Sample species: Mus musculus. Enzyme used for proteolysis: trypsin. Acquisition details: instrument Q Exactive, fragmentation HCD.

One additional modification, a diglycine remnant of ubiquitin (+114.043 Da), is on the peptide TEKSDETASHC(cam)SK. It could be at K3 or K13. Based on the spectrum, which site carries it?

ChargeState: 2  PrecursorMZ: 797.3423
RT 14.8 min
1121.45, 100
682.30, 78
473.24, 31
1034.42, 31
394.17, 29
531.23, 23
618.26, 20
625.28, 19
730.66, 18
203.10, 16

The site turns out to be K3: TEK(gg)SDETASHC(cam)SK. Putting the modification on K3 matches b3 at 473.24, y9 at 1034.42 and y10 at 1121.45; putting it on K13 does not.

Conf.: 0.99
Explained peaks: 203.10 (a2); 394.17 (y3); 473.24 (b3); 531.23 (y4); 618.26 (y5); 682.30 (y11++); 1034.42 (y9); 1121.45 (y10)